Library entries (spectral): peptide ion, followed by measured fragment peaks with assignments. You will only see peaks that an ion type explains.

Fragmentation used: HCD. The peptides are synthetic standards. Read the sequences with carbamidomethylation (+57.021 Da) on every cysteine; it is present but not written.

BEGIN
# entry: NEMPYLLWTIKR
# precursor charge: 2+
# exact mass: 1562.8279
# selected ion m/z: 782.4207
Peak m/z	Relative intensity %	annotation
102.055	4	imm E
104.053	9	imm M
136.075	5	imm Y
159.091	2	imm W
175.119	21	y1
216.098	47	a2
226.082	26	b2-H2O
227.065	3	b2-NH3
233.128	24	internal PY-CO
242.186	2	internal IK
244.092	80	b2
261.123	28	internal PY
286.187	5	y2-NH3
303.212	5	y2
357.123	3	b3-H2O
358.106	9	b3-NH3
374.206	25	internal PYL
375.132	23	b3
383.207	3	internal LWT-H2O
392.163	6	internal MPY
401.220	2	internal LWT
416.298	5	y3
487.291	10	internal PYLL
500.318	2	y4-NH3
505.248	2	internal MPYL
517.344	13	y4
546.831	2	y8++
595.353	7	y9++
673.368	3	internal PYLLW
686.399	5	y5-NH3
703.423	35	y5
774.421	3	internal PYLLWT
799.483	3	y6-NH3
816.508	34	y6
912.561	2	y7-NH3
929.591	27	y7
1092.655	20	y8
1171.690	2	y9-H2O
1172.682	7	y9-NH3
1189.708	100	y9
1320.751	10	y10
END
Reliability: very strong, 99%

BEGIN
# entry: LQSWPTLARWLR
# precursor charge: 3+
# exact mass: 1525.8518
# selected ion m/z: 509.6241
Peak m/z	Relative intensity %	annotation
159.092	3	imm W
175.119	5	y1
214.154	1	a2
225.123	5	b2-NH3
242.150	9	b2
246.123	4	internal SW-CO
274.118	3	internal SW
311.172	1	b3-H2O
329.182	2	b3
458.279	2	y7++
498.294	6	y8-NH3++
506.806	31	y8++
591.336	1	y9-NH3++
599.846	13	y9++
634.357	3	y10-H2O++
643.361	100	y10++
684.389	2	y5-NH3
698.384	4	y11-H2O++
698.878	21	y11-NH3++
707.390	16	y11++
797.483	1	y6-NH3
898.528	1	y7-NH3
995.579	4	y8-NH3
1012.610	2	y8
END
Reliability: very strong, 99%

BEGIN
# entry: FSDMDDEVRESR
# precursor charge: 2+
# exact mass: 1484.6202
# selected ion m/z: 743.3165
Peak m/z	Relative intensity %	annotation
104.053	8	imm M
112.087	11	imm R-NH3
120.081	100	imm F
158.092	7	y1-NH3
175.119	27	y1
203.065	4	internal SD
207.112	29	a2
217.100	6	b2-H2O
219.080	9	internal DM-CO
235.108	12	b2
245.076	8	internal DE
245.123	6	y2-NH3
247.075	8	internal DM
262.151	78	y2
332.124	23	b3-H2O
350.135	27	b3
360.103	5	internal DDE
362.100	6	internal DMD
373.185	5	y3-H2O
379.201	10	y6-H2O++
379.694	5	y6-NH3++
388.206	70	y6++
391.193	16	y3
436.712	4	y7-H2O++
437.208	7	y7-NH3++
445.719	71	y7++
503.235	4	y8++
530.268	19	y4-NH3
568.752	79	y9++
626.268	8	y10++
629.341	16	y5-NH3
646.360	6	y5
669.783	16	y11++
734.313	25	parent-H2O++
758.377	13	y6-NH3
775.399	4	y6
873.402	18	y7-NH3
988.432	25	y8-NH3
1077.434	4	b9-H2O
1095.446	9	b9
1119.479	11	y9-NH3
1196.488	16	a10
1224.489	8	b10
1321.539	11	y11-NH3
END
Reliability: very strong, 99%

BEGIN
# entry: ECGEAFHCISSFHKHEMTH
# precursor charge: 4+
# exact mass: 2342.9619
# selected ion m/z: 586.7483
Peak m/z	Relative intensity %	annotation
110.071	62	imm H
120.081	24	imm F
129.066	93	y2++
133.043	9	imm C(cam)
156.077	70	y1
159.077	10	internal GE-CO
187.071	29	internal GE
257.123	16	y2
258.108	21	internal GEA
272.070	47	b2-H2O
285.135	15	internal FH
290.081	9	b2
329.091	25	b3-H2O
356.174	9	internal AFH
388.164	12	y3
458.131	10	b4-H2O
460.210	15	y7++
499.202	8	y4-H2O
517.206	9	y4
550.913	40	y13+++
551.246	48	y13+++ 13C
577.268	8	y9++
599.939	23	y14+++
600.271	32	y14+++ 13C
620.781	20	y10++
623.616	40	y15+++
654.267	35	y5
666.630	11	y16+++
666.964	16	y16+++ 13C
677.320	14	y11++
685.637	100	y17+++
738.980	10	y18+++
748.337	12	y12-H2O++
757.338	40	y12++
782.362	18	y6
825.867	24	y13++
END
Reliability: very strong, 99%

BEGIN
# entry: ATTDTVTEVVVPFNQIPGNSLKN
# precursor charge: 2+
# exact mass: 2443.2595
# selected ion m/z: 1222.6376
Peak m/z	Relative intensity %	annotation
261.155	4	y2
389.166	3	b4
429.232	3	internal VTEV
461.272	3	y4
472.199	5	b5-H2O
487.231	3	internal PFNQ
490.213	5	b5
571.271	11	b6-H2O
589.283	11	b6
597.336	10	internal PGNSLK
600.317	7	internal PFNQI
672.318	7	b7-H2O
690.335	3	b7
712.359	6	y7-NH3
729.389	100	y7
801.366	11	b8-H2O
819.371	13	b8
842.473	7	y8
900.431	20	b9-H2O
918.442	24	b9
970.518	2	y9
999.499	19	b10-H2O
1017.510	26	b10
1084.580	3	y10
1098.564	11	b11-H2O
1116.580	16	b11
1311.676	10	y12-NH3
1328.696	89	y12
1410.738	3	y13-NH3
1427.766	23	y13
1526.838	16	y14
1527.834	17	y14 13C
1625.911	6	y15
1715.879	2	b16
1754.924	3	y16
1755.937	4	y16 13C
1856.004	4	y17
1856.995	6	y17 13C
END
Reliability: very strong, 99%

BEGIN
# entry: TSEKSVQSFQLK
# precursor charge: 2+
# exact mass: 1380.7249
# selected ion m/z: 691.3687
Peak m/z	Relative intensity %	annotation
120.080	3	imm F
129.102	45	y1-H2O
130.086	6	y1-NH3
147.113	23	y1
161.092	8	a2
171.076	9	b2-H2O
189.087	12	b2
240.134	24	internal EK-H2O
242.185	4	y2-H2O
258.145	11	internal EK
260.196	28	y2
300.119	19	b3-H2O
318.130	11	b3
345.177	5	internal SEK
370.245	4	y3-H2O
371.227	7	y3-NH3
388.255	13	y3
428.214	4	b4-H2O
446.223	13	b4
515.250	5	b5-H2O
532.808	44	y9++
535.323	11	y4
561.772	7	b10++
588.325	16	y10-H2O++
597.329	37	y10++
614.310	11	b6-H2O
618.313	7	b11++
622.355	32	y5
631.844	3	y11-H2O++
632.327	15	b6
640.845	29	y11++
682.364	58	parent-H2O++
682.864	63	parent-H2O++ 13C
733.387	6	y6-NH3
743.362	3	b7-NH3
750.414	34	y6
760.379	13	b7
847.417	8	b8
849.483	29	y7
918.495	6	y8-H2O
936.514	100	y8
994.485	9	b9
1064.608	22	y9
1122.542	16	b10
1193.649	10	y10
1235.628	12	b11
END
Reliability: very strong, 99%